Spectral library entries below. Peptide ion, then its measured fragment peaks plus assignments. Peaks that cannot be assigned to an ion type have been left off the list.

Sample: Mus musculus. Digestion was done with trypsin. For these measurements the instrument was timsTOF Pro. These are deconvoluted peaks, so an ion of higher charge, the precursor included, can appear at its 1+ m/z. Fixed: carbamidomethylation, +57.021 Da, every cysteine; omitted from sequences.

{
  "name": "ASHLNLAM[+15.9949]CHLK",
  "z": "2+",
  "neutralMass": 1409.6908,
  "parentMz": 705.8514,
  "ions": [[268.1380,1,"a3"],[278.1245,2,"b3-H2O"],[296.1343,8,"b3"],[381.2240,2,"a4"],[409.2161,6,"b4"],[495.2691,1,"a5"],[506.2364,1,"b5-NH3"],[523.2592,4,"b5"],[623.7928,2,"b11-H2O 2+"],[636.3467,4,"b6"],[661.8227,2,"y11-NH3 2+"],[711.3583,5,"y6-CH4SO"],[775.3577,8,"y6"],[824.4393,3,"y7-CH4SO"],[888.4407,6,"y7"],[938.4858,7,"y8-CH4SO"],[1002.4828,14,"y8"],[1115.5720,2,"y9"],[1123.5118,9,"a10"],[1151.5038,3,"b10"],[1188.6316,6,"y10-CH4SO"],[1236.5986,4,"a11"],[1252.6240,12,"y10"],[1264.5863,9,"b11"],[1339.6600,4,"y11"],[1410.6923,100,"parent"]]
}
Chance of being right: 99%

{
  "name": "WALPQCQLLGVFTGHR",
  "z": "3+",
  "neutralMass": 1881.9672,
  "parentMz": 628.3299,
  "ions": [[312.1770,3,"y2"],[369.1956,5,"y3"],[371.2072,4,"b3"],[386.1490,5,"int PQC"],[470.2451,18,"y4"],[514.2081,8,"int PQCQ"],[617.3138,48,"y5"],[716.3830,12,"y6"],[740.3735,12,"int PQCQLL"],[756.3544,6,"b6"],[773.4015,100,"y7"],[848.9532,3,"y15 2+"],[884.4073,19,"b7"],[886.4874,39,"y8"],[997.4832,11,"b8"],[999.5705,10,"y9"],[1397.7017,4,"y12-H2O"],[1415.7148,8,"y12"],[1512.7690,98,"y13"],[1625.8542,16,"y14"]]
}
Chance of being right: 99%

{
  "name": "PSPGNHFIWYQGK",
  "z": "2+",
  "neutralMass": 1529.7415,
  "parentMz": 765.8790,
  "ions": [[315.1635,1,"y3-NH3"],[332.1915,1,"y3"],[495.2549,3,"y4"],[553.2514,2,"int PGNHF"],[590.2644,2,"b6"],[850.4187,2,"b8"],[941.4873,3,"y7"],[1036.4988,3,"b9"],[1078.5425,1,"y8"],[1199.5637,1,"b10"],[1200.5695,2,"b10 isotope"],[1329.6432,8,"y11-NH3"],[1346.6606,53,"y11"],[1384.6377,1,"b12"],[1416.6710,5,"y12-NH3"],[1433.6918,11,"y12"],[1530.7443,100,"parent"]]
}
Chance of being right: 99%

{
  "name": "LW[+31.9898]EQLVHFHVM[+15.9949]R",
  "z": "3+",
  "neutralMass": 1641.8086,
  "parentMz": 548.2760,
  "ions": [[476.1746,11,"int W[+31.9898]EQ"],[494.2845,17,"y4-CH4SO"],[543.2755,15,"b8 2+"],[558.2788,16,"y4"],[589.2582,20,"b4"],[641.3491,20,"y5-CH4SO"],[705.3498,52,"y5"],[825.3705,17,"y6-NH3"],[842.4067,23,"y6"],[941.4726,48,"y7"],[1054.5590,37,"y8"],[1182.6149,52,"y9"],[1247.6569,40,"y10-CH4SO"],[1293.6571,30,"y10-H2O"],[1311.6588,100,"y10"],[1465.7321,49,"y11-CH4SO"],[1512.7122,32,"y11-NH3"],[1529.7289,74,"y11"],[1642.8019,34,"parent"]]
}
Chance of being right: 90%